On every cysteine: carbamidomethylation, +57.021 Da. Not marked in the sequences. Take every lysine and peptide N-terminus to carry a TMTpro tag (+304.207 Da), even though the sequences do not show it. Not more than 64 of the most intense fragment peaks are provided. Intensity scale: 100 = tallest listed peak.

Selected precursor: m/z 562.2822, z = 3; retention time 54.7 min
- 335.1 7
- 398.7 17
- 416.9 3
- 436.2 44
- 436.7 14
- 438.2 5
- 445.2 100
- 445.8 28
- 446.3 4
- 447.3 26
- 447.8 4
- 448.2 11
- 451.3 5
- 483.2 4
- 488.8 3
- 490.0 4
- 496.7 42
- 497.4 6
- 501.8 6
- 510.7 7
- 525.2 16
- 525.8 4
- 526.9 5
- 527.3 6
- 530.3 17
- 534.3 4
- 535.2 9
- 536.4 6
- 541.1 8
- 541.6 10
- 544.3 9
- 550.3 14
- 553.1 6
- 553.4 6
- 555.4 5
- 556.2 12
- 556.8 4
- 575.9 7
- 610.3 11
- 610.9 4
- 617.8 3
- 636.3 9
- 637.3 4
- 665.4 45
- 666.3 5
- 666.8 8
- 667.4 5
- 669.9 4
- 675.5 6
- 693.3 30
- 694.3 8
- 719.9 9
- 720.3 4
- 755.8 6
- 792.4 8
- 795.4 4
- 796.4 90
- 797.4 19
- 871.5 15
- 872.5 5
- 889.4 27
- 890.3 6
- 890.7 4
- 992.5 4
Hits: {"GSSEMPVGTSICR": 0.99}
Mods: only the fixed ones
Elemental formula: C62[13C]7H118N18[15N]2O24S2
Calculated monoisotopic mass: 1683.8245 Da
Error: +0.2 ppm
Intensity explained: 66%
Bonds covered: 9 of 12
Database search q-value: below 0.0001
From protein: Streptogrisin-C (Serine protease C) (SGPC) (KY5_6144, A0A291QHT4)
Protein positions: 295-307
Neutral mass: 1683.825 Da
Order not shown by the fragments: G1-E4
Fragment matches: 445.2 is y8^2; 796.4 is b5; 665.4 is b4; 436.2 is y8-H2O^2; 496.7 is b7^2; 693.3 is y6; 889.4 is y8; 447.3 is b6^2; 797.4 is b5 M+1; 398.7 is b5^2; 525.2 is b8^2; 448.2 is y3; 636.3 is y5; 535.2 is y4; 666.8 is b11-H2O^2; 694.3 is y6 M+1; 792.4 is y7; 335.1 is y2; 510.7 is y9^2; 890.3 is y8 M+1; 755.8 is b12^2; 666.3 is b4 M+1; 992.5 is b7; 637.3 is y5 M+1

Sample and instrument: The origin of the sample is Streptomyces formicae. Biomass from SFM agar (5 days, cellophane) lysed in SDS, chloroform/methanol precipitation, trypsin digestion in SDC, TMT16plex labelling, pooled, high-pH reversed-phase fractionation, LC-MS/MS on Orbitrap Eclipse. Sample details: material: whole-cell biomass; medium: SFM agar; time: 5 days growth. The peptides result from digestion with trypsin. Instrument: Orbitrap Eclipse (fragmentation by CID). Fragment tolerance: 0.5 m/z.